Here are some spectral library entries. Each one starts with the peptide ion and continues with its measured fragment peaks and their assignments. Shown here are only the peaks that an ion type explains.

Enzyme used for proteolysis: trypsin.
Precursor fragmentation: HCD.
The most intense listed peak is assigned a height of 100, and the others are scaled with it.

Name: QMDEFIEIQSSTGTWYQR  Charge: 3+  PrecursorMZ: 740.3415
159.076: 10% = int(TG)
159.092: 24% = imm. W
175.118: 31% = y1
198.087: 12% = int(QS-H2O)
215.139: 10% = int(IE-CO)
216.098: 11% = int(QS)
217.081: 8% = int(DE-CO)
232.111: 11% = a2
242.149: 25% = int(IQ)
243.078: 8% = b2-NH3
243.133: 12% = int(IE)
245.076: 35% = int(DE)
247.076: 8% = int(MD)
286.150: 8% = y2-NH3
303.177: 19% = y2
329.182: 9% = int(IQS)
357.123: 20% = b3-H2O
358.106: 13% = b3-NH3
376.118: 14% = int(MDE)
390.201: 9% = int(EFI)
392.146: 25% = int(DEF)
449.214: 9% = y3-NH3
466.239: 24% = y3
486.165: 12% = b4-H2O
487.149: 23% = b4-NH3
504.174: 15% = b4
543.251: 15% = y9 2+
633.233: 14% = b5-H2O
634.215: 14% = b5-NH3
651.243: 27% = b5
652.320: 29% = y4
734.336: 12% = precursor-H2O 3+
734.671: 22% = precursor-NH3 3+
746.315: 18% = b6-H2O
747.302: 15% = b6-NH3
753.364: 23% = y5
764.328: 28% = b6
793.369: 11% = y6-NH3
810.388: 88% = y6
875.362: 24% = b7-H2O
876.351: 11% = b7-NH3
893.365: 58% = b7
911.434: 56% = y7
988.439: 9% = b8-H2O
998.468: 68% = y8
1006.453: 25% = b8
1067.487: 14% = y9-H2O
1085.500: 100% = y9
1134.508: 10% = b9
1195.552: 8% = y10-H2O
1196.531: 19% = y10-NH3
1213.560: 28% = y10
1326.646: 7% = y11
Confidence: confident

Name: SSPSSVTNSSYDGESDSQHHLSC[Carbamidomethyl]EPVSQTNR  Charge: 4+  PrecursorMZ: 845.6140
175.071: 12% = b2
175.119: 8% = y1
254.113: 8% = b3-H2O
272.124: 3% = b3
341.145: 3% = b4-H2O
401.216: 9% = y7 2+
605.300: 11% = y5
704.368: 4% = y6
801.422: 19% = y7
802.098: 62% = y29 4+
802.348: 100% = y29 4+ isotope
802.599: 91% = y29 4+ 2nd isotope
841.109: 5% = precursor-H2O 4+
841.364: 21% = precursor-NH3 4+
841.615: 11% = precursor-NH3 4+ isotope
945.737: 6% = y25 3+
991.444: 8% = y17 2+
1007.767: 7% = y27 3+
1069.135: 9% = y29 3+
1069.465: 21% = y29 3+ isotope
1084.472: 9% = y19 2+
1090.495: 4% = y9
1141.993: 6% = y20 2+
1177.528: 11% = y10
1223.524: 4% = y21 2+
1267.041: 3% = y22 2+
1290.607: 7% = y11
1427.677: 5% = y12
Confidence: confident

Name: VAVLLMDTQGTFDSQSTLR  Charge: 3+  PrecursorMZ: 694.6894
158.092: 10% = y1-NH3
171.112: 82% = b2
175.118: 42% = y1
185.165: 18% = int(VL-CO)
199.180: 19% = int(LL-CO)
213.159: 17% = int(VL)
217.082: 11% = int(DT)
227.175: 18% = int(LL)
230.114: 11% = int(TQ)
263.101: 11% = int(FD)
270.180: 75% = b3
284.196: 17% = int(AVL)
288.203: 9% = y2
326.243: 11% = int(VLL)
355.270: 11% = a4
360.159: 9% = int(LMD)
383.264: 28% = b4
389.250: 18% = y3
397.279: 20% = int(AVLL)
421.169: 8% = int(GTFD)
461.205: 10% = int(LMDT)
468.353: 12% = a5
476.282: 41% = y4
477.239: 13% = y8 2+
496.348: 28% = b5
604.341: 24% = y5
627.389: 20% = b6
673.360: 10% = y6-H2O
688.686: 8% = precursor-H2O 3+
689.018: 30% = precursor-NH3 3+
691.370: 65% = y6
785.349: 13% = y14-NH3 2+
793.860: 16% = y14 2+
806.398: 100% = y7
841.395: 20% = y15-H2O 2+
850.400: 12% = y15 2+
850.904: 14% = y15 2+ isotope
897.935: 9% = y16-H2O 2+
898.433: 14% = y16-NH3 2+
953.467: 66% = y8
982.984: 7% = y18-H2O 2+
1028.548: 7% = b10
1054.515: 27% = y9
1093.532: 20% = y10-H2O
1111.536: 56% = y10
1129.589: 8% = b11
1222.576: 7% = y11-NH3
Confidence: confident

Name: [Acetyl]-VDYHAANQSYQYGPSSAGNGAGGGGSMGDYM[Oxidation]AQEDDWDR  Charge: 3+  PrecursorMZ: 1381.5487
158.092: 16% = y1-NH3
159.091: 15% = imm. W
175.118: 100% = y1
186.087: 17% = int(GAG)
290.145: 20% = y2
476.224: 52% = y3
557.235: 52% = b4
591.250: 44% = y4
628.270: 47% = b5
699.308: 41% = b6
706.277: 31% = y5
813.350: 27% = b7
835.318: 45% = y6
941.411: 38% = b8
953.349: 14% = y17 2+
963.377: 37% = y7
981.864: 36% = y18 2+
1010.427: 16% = b9-H2O
1017.385: 15% = y19 2+
1028.440: 22% = b9
1034.413: 65% = y8
1173.494: 17% = b10-H2O
1191.506: 36% = b10
1302.498: 14% = y26 2+
1302.995: 31% = y26 2+ isotope
1319.564: 72% = b11
1331.011: 19% = y27 2+
1344.511: 20% = y10
1375.535: 62% = precursor-H2O 3+
1482.624: 88% = b12
1516.560: 27% = y12
1539.644: 41% = b13
1881.800: 23% = b17
1962.725: 15% = y18
1963.731: 21% = y18 isotope
Confidence: probable
Runners-up: [Acetyl]-VDYHAANQSYQYGPSSAGNGAGGGGSM[Oxidation]GDYMAQEDDWDR - unlikely